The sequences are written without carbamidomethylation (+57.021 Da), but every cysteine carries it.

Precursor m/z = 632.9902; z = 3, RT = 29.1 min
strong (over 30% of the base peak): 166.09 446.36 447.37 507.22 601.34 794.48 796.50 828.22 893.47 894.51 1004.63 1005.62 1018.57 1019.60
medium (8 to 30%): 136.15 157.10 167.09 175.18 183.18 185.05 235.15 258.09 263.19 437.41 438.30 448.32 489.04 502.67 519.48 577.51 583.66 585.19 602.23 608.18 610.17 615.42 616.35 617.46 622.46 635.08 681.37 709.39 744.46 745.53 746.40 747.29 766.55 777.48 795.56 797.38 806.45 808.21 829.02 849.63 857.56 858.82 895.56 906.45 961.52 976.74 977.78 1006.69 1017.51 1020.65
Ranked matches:
#1 GGQGGARPLPIPSSDASSSR (prob. 99%)
Modifications: none | Formula: C77H129N27O29 | Calculated mass: 1895.9450 Da | Mass error: +2.0 ppm | Bond coverage: 10 of 19 | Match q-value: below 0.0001 | Measured neutral mass: 1895.949 Da | Order not fixed by the main ion series: G1-Q3, G4-P8, A16-S19
Interpreted peaks:
893.47,y9+
447.37,y9++
446.36,b10++
1004.63,b11+
894.51,y9+ isotope
796.50,y8+
794.48,b9+
828.22,y17++
507.22,y5+
709.39,y7+
175.18,y1+
795.56,b9+ isotope
797.38,y8+ isotope
622.46,y6+
437.41,b10-H2O++
681.37,b8+
777.48,b9-NH3+

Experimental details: The analysed material came from Toxoplasma gondii. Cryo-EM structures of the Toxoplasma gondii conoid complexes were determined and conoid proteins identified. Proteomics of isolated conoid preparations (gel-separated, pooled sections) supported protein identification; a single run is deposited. The proteins underwent trypsin digestion. Acquired on Orbitrap Eclipse. Fragment masses are of low resolution, good to about 0.5 m/z.